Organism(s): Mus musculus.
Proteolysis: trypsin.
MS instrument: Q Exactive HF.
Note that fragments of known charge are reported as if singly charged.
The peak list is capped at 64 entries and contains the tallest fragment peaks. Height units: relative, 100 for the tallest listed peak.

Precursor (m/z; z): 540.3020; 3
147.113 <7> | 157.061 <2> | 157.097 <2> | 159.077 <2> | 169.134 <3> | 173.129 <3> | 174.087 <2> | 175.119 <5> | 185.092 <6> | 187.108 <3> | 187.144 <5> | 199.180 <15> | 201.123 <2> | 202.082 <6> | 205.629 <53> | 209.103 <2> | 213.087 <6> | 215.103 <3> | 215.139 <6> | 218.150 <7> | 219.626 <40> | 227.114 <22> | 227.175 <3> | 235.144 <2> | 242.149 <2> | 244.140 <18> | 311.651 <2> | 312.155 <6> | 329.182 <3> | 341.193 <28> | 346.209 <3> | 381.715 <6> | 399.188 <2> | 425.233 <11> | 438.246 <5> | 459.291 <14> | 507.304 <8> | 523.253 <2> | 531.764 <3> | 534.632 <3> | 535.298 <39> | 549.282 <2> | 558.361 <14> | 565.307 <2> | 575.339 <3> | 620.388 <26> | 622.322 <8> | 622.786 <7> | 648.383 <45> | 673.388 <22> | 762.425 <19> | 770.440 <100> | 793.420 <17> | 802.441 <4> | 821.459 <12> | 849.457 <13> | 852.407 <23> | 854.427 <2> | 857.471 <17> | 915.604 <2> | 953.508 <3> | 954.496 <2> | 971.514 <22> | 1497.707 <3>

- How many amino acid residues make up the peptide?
  The peptide is 15 residues long.

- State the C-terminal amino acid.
  Lysine, i.e. K.

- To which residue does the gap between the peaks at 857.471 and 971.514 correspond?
  The step is 114.043; asparagine (N) has residue mass 114.043 and matches it.

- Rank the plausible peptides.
  SRPPPINSPDVLQAK
Confidence: 99%

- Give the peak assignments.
  770.440 y(7)
648.383 b(6)
219.626 b(4)++
535.298 b(5)
341.193 b(3)
620.388 a(6)
673.388 y(6)
227.114 b(2)-NH3
971.514 y(9)
762.425 b(7)
244.140 b(2)
857.471 y(8)
558.361 y(5)
459.291 y(4)
849.457 b(8)
821.459 a(8)
425.233 b(8)++
507.304 a(5)
218.150 y(2)
147.113 y(1)
213.087 internal PD
312.155 internal PDV
185.092 internal SP
202.082 internal NS
381.715 b(7)++
438.246 b(4)
346.209 y(3)
329.182 y(3)-NH3
187.108 internal DV-CO
953.508 y(9)-H2O
215.103 internal DV
954.496 y(9)-NH3
174.087 internal NS-CO
399.188 internal SPDV
201.123 y(2)-NH3
157.097 internal SP-CO
242.149 internal LQ

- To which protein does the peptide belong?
  Protein mono-ADP-ribosyltransferase PARP3 (Parp3, Q3ULW8), residues 267 to 281.

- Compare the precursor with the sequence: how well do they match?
  The theoretical m/z is 540.3019, which gives an error of +0.2 ppm.

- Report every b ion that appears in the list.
  b2, b3, b4, b5, b6, b7 and b8.